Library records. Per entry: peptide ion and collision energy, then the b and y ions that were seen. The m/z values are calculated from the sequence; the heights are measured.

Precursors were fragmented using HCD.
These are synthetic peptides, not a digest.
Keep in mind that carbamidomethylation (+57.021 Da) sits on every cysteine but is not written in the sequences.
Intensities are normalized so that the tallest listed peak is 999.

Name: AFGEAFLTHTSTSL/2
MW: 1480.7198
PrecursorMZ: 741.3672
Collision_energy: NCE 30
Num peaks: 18
110.071 60 imm H
132.102 180 y1
219.113 999 b2
219.134 549 y2
276.134 649 b3
320.182 60 y3
405.177 450 b4
476.214 170 b5
508.261 50 y5
645.320 450 y6
746.368 539 y7
859.452 599 y8
974.473 50 b9
1006.520 579 y9
1075.521 100 b10
1077.557 529 y10
1162.553 80 b11
1263.600 849 b12

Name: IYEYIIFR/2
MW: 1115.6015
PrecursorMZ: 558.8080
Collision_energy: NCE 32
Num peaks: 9
175.119 400 y1
277.155 220 b2
322.187 60 y2
406.197 80 b3
435.271 150 y3
548.355 150 y4
711.419 500 y5
840.461 999 y6
1003.525 420 y7

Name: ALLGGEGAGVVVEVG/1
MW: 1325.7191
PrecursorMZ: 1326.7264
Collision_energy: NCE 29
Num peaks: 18
185.128 20 b2
298.213 50 b3
304.150 20 y3
355.234 70 b4
412.255 70 b5
541.298 200 b6
598.320 140 b7
669.357 420 b8
726.378 649 b9
786.436 40 y9
825.446 999 b10
924.515 769 b11
972.500 20 y11
1023.583 300 b12
1029.521 20 y12
1142.605 30 y13
1152.626 270 b13
1251.694 130 b14

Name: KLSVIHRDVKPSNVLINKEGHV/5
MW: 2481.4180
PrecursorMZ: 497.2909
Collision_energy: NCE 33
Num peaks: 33
118.086 999 y1
242.186 87 b2
255.145 239 y2
285.156 87 y5(2+)
312.167 261 y3
342.177 87 y6(2+)
392.912 43 b10(3+)
398.719 65 y7(2+)
425.263 65 b11(3+)
436.242 152 y12(3+)
441.209 391 y4
455.261 196 y8(2+)
475.283 152 b8(2+)
492.288 87 b13(3+)
524.817 152 b9(2+)
525.311 304 b14(3+)
561.817 87 y10(2+)
563.005 87 b15(3+)
569.304 261 y5
588.864 87 b10(2+)
605.333 87 y11(2+)
653.859 261 y12(2+)
683.347 348 y6
685.720 65 y18(3+)
718.743 43 y19(3+)
724.427 87 b19(3+)
737.928 65 b13(2+)
747.754 65 y20(3+)
787.462 65 b14(2+)
796.431 239 y7
844.004 43 b15(2+)
909.515 87 y8
1048.626 43 b9

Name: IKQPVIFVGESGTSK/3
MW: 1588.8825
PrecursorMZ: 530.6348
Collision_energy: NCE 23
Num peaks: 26
234.145 10 y2
242.186 20 b2
283.687 40 b5(2+)
333.159 20 y7(2+)
340.229 40 b6(2+)
370.245 30 b3
382.693 150 y8(2+)
392.214 40 y4
413.763 150 b7(2+)
456.227 100 y9(2+)
463.297 90 b8(2+)
479.246 100 y5
491.808 10 b9(2+)
512.769 20 y10(2+)
566.366 120 b5
608.289 100 y6
610.830 20 y12(2+)
665.310 999 y7
674.859 10 y13(2+)
679.450 180 b6
738.906 20 y14(2+)
764.378 300 y8
826.519 250 b7
911.447 170 y9
925.587 20 b8
1024.531 30 y10

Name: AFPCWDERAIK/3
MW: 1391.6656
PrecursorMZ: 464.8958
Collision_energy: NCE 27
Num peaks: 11
147.113 40 y1
219.113 90 b2
308.692 130 y5(2+)
459.246 30 y7(2+)
487.335 20 y4
539.261 140 y8(2+)
587.787 999 y9(2+)
616.378 60 y5
731.405 40 y6
917.484 100 y7
1077.515 50 y8

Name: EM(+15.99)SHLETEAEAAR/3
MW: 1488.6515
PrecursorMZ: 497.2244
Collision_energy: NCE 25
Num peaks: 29
175.119 100 y1
223.622 10 y4(2+)
246.156 150 y2
259.140 130 y5(2+)
277.085 20 b2
307.634 10 b5(2+)
317.193 549 y3
323.661 10 y6(2+)
372.155 50 b6(2+)
374.185 50 y7(2+)
422.679 40 b7(2+)
446.236 709 y4
487.200 100 b8(2+)
501.176 50 b4
517.273 999 y5
522.719 30 b9(2+)
563.778 10 y10(2+)
587.240 10 b10(2+)
607.294 120 y11(2+)
614.260 40 b5
646.315 240 y6
680.812 50 y12(2+)
743.303 90 b6
747.363 190 y7
844.351 60 b7
876.406 40 y8
973.393 60 b8
989.490 10 y9
1044.430 40 b9

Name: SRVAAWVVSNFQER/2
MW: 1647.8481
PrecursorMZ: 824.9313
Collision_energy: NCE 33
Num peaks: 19
175.119 999 y1
244.140 280 b2
343.209 110 b3
485.283 130 b5
579.289 160 y4
671.362 260 b6
770.431 330 b7
780.363 380 y6
869.499 490 b8
879.432 410 y7
956.531 120 b9
978.500 669 y8
1070.574 240 b10
1164.580 629 y9
1217.643 160 b11
1235.617 490 y10
1306.654 420 y11
1405.722 470 y12
1474.744 390 b13

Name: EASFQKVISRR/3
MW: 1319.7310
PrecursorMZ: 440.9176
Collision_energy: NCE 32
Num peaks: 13
175.119 180 y1
201.087 30 b2
209.630 20 y3(2+)
266.172 60 y4(2+)
315.706 120 y5(2+)
379.753 440 y6(2+)
418.252 40 y3
443.783 500 y7(2+)
517.317 390 y8(2+)
531.336 50 y4
560.833 999 y9(2+)
596.352 210 y10(2+)
630.405 40 y5

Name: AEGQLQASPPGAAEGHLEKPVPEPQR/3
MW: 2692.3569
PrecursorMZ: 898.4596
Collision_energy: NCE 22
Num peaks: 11
386.167 143 b4
499.251 143 b5
627.310 143 b6
698.347 143 b7
785.379 214 b8
955.000 999 y18(2+)
998.516 642 y19(2+)
1034.035 500 y20(2+)
1034.526 500 b21(2+)
1098.064 357 y21(2+)
1154.606 214 y22(2+)